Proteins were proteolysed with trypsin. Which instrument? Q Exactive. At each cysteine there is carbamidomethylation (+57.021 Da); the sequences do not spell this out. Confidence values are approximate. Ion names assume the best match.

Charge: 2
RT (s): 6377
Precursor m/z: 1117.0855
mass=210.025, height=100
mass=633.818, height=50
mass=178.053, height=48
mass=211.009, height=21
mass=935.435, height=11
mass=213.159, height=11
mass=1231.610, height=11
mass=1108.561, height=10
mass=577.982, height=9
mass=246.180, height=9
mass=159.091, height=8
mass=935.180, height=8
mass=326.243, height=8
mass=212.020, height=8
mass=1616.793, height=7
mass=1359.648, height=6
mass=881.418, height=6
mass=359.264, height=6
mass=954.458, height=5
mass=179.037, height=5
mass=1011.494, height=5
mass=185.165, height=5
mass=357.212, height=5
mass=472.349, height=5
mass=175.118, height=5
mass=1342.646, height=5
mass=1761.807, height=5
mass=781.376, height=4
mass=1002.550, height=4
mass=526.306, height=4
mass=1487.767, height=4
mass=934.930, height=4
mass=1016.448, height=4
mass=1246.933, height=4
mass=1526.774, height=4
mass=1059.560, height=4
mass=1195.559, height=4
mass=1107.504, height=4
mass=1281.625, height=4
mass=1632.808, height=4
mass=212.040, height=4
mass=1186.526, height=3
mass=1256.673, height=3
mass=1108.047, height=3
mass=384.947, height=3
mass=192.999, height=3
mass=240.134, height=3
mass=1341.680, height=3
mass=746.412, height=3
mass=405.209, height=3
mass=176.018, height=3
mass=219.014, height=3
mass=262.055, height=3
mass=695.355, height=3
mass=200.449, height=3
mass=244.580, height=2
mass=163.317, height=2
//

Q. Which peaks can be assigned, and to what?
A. 246.18: y2 +VK, 359.26: y3 +I, 472.35: y4 +I, 1231.61: y11, 1359.65: y12 +Q, 1487.77: y13 +K, 1616.79: y14 +E, 954.46: y16(2+) +YQ, 213.16: b2 +VI, 326.24: b3 +I, 746.41: b6 +YQE, 1002.55: b8 +KQ, 781.38: b13(2+), 1761.81: b15 +AE, 881.42: b15(2+), 1341.68: y12-H2O, 1342.65: y12-NH3, 185.17: a2, 1108.56: parent-NH3(2+), 405.21: internal IYQ

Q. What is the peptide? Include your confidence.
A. VIIYQEKQGEEEDAEIIVK, near certain, 99%

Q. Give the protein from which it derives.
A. Poly(U)-binding-splicing factor PUF60 (PUF60, Q9UHX1, Homo sapiens), residues 496 to 514 (shared; other genes: 1).

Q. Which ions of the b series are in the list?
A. b2, b3, b6, b8, b13 and b15.

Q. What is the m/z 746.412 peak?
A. That's b6 at m/z 746.412, in other words the first 6 residues (VIIYQE), charge 1+.